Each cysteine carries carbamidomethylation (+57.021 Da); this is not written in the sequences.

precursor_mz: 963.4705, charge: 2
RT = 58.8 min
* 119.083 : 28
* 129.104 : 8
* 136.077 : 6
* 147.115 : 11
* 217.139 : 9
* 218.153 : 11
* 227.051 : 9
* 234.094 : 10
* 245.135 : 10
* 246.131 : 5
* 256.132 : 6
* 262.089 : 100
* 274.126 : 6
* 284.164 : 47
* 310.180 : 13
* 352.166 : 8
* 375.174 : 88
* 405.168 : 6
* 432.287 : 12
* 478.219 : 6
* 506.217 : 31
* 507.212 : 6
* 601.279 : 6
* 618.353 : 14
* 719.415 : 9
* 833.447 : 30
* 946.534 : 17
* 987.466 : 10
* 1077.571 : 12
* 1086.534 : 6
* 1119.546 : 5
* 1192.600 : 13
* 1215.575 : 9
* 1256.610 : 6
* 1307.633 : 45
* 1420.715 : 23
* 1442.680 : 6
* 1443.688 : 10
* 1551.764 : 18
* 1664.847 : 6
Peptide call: TCIMIDDMINTGETLAK
Confidence: near certain, 99%
Next best: none
PTMs: only the fixed ones | Chemical formula: C79H136N20O29S3 | Monoisotopic mass: 1924.8944 Da | Error: +16.6 ppm | Share of listed intensity explained: 72% | Cleavages seen: 12 of 16 | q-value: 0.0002 | Protein match: Putative ribose-phosphate pyrophosphokinase (prs, A0AAW9K5U8) | Location: 220-236 | Precursor neutral mass: 1924.926 Da | Order taken from the database: T1-C2, N10-T11, G12-E13, T14-L15
Fragment ions:
y1 +K 147.12
y2 +A 218.15
y4 +TL 432.29
y6 +GE 618.35
y8 +NT 833.45
y9 +I 946.53
y10 +M 1077.57
y11 +D 1192.60
y12 +D 1307.63
y13 +I 1420.72
y14 +M 1551.76
y15 +I 1664.85
b2 +TC 262.09
b3 +I 375.17
b4 +M 506.22
y1-H2O 129.10
a2 234.09
a4 478.22
IM-CO internal 217.14
IM internal 245.14
CI-CO internal 246.13
CI internal 274.13
CIM internal 405.17

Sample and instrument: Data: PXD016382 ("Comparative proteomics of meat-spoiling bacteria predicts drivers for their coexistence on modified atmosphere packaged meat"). Sample conditions: material: bacterial cells; medium: meat simulation medium; time: exponential growth phase. Proteins were subjected to digestion with trypsin. Data were collected with HCD fragmentation on Q Exactive HF-X.